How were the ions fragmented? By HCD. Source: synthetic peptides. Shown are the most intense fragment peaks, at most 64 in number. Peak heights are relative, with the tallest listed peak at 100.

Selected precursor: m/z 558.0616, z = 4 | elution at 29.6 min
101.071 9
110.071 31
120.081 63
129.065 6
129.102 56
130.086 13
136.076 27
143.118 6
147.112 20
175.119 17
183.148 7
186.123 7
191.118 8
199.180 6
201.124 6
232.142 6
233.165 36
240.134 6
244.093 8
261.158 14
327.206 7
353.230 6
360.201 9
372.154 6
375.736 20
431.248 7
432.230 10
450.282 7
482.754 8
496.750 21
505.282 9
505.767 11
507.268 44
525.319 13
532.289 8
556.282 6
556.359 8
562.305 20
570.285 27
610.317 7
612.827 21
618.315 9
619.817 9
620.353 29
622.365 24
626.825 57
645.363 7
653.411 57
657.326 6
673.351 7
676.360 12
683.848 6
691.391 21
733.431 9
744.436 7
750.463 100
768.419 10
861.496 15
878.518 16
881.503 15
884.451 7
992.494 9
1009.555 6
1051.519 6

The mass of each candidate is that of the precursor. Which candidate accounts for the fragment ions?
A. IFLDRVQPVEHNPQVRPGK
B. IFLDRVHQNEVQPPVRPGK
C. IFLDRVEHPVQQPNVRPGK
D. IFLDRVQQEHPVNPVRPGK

B fits best.

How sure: 0.99
Fragment matches:
- 101.071: imm Q
- 110.071: imm H
- 120.081: imm F
- 129.102: y1-H2O
- 130.086: y1-NH3
- 147.112: y1
- 186.123: y5^3
- 233.165: a2
- 244.093: internal NE
- 261.158: b2
- 327.206: y6^2
- 353.230: internal PVR
- 372.154: internal QNE
- 375.736: y7^2
- 431.248: y8-NH3^2
- 450.282: internal PPVR
- 505.282: b8^2
- 532.289: internal FLDR
- 556.359: y5
- 562.305: b9^2
- 618.315: b10-NH3^2
- 626.825: b10^2
- 645.363: b5
- 653.411: y6
- 676.360: b11^2
- 733.431: y7-NH3
- 744.436: b6
- 750.463: y7
- 861.496: y8-NH3
- 878.518: y8
- 881.503: b7
- 1009.555: b8